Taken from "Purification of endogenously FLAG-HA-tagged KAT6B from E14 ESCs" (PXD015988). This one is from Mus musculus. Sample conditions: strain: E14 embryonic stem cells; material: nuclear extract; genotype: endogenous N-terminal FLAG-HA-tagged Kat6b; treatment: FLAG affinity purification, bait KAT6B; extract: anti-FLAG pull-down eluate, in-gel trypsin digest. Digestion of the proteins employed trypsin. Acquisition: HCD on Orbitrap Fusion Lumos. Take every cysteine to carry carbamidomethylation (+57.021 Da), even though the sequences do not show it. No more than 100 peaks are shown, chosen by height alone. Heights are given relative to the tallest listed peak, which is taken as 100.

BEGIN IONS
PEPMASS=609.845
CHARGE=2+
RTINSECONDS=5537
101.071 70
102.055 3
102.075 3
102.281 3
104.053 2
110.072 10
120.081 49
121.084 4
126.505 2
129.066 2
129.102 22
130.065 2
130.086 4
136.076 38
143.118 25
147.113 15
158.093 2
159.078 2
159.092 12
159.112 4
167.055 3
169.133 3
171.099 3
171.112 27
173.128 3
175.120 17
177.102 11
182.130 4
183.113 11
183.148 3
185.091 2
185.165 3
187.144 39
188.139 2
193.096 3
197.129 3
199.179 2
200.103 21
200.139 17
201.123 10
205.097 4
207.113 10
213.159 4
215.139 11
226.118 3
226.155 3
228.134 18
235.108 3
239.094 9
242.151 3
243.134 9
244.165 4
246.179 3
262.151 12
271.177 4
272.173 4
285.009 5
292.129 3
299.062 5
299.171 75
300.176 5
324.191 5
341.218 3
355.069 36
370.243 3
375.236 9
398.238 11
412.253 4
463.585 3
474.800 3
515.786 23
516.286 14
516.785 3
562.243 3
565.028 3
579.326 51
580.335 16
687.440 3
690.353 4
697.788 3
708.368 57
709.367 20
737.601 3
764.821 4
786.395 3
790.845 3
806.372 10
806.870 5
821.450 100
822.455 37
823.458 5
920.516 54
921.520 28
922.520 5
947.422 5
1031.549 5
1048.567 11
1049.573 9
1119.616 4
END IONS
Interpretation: VAQVLEGFISR
ID confidence: very high, 99%
Modified residues: none | Molecular formula: C55H91N15O16 | Matched intensity: 72% | From protein: DNA-directed RNA polymerase, mitochondrial (Polrmt, Q8BKF1) | Location: 948-958 | Taxon: Mus musculus | Observed mass: 1217.675 Da
Explained peaks: {"101.071": "imm(Q)", "102.055": "imm(E)", "102.075": "imm(Q) M+1", "120.081": "imm(F)", "121.084": "imm(F) M+1", "143.118": "a2", "158.093": "y1-NH3", "171.112": "b2", "173.128": "internal IS-CO", "175.120": "y1", "177.102": "internal GF-CO", "183.113": "internal IS-H2O", "185.165": "internal VL-CO", "200.103": "internal AQ", "200.139": "internal QV-CO", "201.123": "internal IS", "205.097": "internal GF", "213.159": "internal VL", "215.139": "internal LE-CO", "228.134": "internal QV", "243.134": "internal LE", "262.151": "y2", "271.177": "a3", "299.171": "b3", "300.176": "b3 M+1", "341.218": "internal QVL", "370.243": "a4", "375.236": "y3", "398.238": "b4", "412.253": "internal AQVL", "515.786": "y9-H2O++", "516.286": "y9-H2O++ M+1", "516.785": "y9-H2O++ M+2", "579.326": "y5", "690.353": "y6-H2O", "708.368": "y6", "709.367": "y6 M+1", "821.450": "y7", "822.455": "y7 M+1", "823.458": "y7 M+2", "920.516": "y8", "921.520": "y8 M+1", "922.520": "y8 M+2", "1031.549": "y9-NH3", "1048.567": "y9", "1049.573": "y9 M+1", "1119.616": "y10"}